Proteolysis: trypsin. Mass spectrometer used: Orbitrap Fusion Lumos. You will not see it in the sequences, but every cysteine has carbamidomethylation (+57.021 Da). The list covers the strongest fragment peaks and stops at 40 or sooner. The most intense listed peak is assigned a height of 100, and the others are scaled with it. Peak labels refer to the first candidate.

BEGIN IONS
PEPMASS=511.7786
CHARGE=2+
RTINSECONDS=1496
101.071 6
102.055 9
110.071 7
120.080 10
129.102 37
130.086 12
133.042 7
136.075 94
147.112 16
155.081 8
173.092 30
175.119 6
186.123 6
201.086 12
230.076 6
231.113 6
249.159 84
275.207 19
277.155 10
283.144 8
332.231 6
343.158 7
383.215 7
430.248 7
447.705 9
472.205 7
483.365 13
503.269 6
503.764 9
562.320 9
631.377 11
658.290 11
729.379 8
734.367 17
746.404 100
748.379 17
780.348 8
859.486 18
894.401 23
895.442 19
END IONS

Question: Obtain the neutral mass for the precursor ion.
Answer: That works out to 1021.543 Da: (m/z − 1.00728) × 2.

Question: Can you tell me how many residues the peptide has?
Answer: The peptide is 8 residues long.

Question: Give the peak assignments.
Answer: y6 = 746.404, imm Y = 136.075, a2 = 249.159, y1-H2O = 129.102, y2 = 275.207, y7 = 859.486, y1 = 147.112, y1-NH3 = 130.086, y5 = 631.377, b2 = 277.155, imm E = 102.055, y6-NH3 = 729.379, y7²⁺ = 430.248, int. DNLE = 472.205, parent-NH3²⁺ = 503.269, int. DN = 230.076

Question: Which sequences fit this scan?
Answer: YIDNLEKK (prob. 99%)

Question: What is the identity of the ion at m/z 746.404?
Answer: The peak at m/z 746.404 is assigned to y6, which represents the last 6 residues (DNLEKK), charge 1+.

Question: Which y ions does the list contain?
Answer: y1, y2, y5, y6 and y7.

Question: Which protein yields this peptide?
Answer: Integrin alpha-6 (ITGA6, P23229), residues 1110 to 1117.

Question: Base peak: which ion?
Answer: The identity of the m/z 746.404 peak is y6: the last 6 residues (DNLEKK), charge 1+.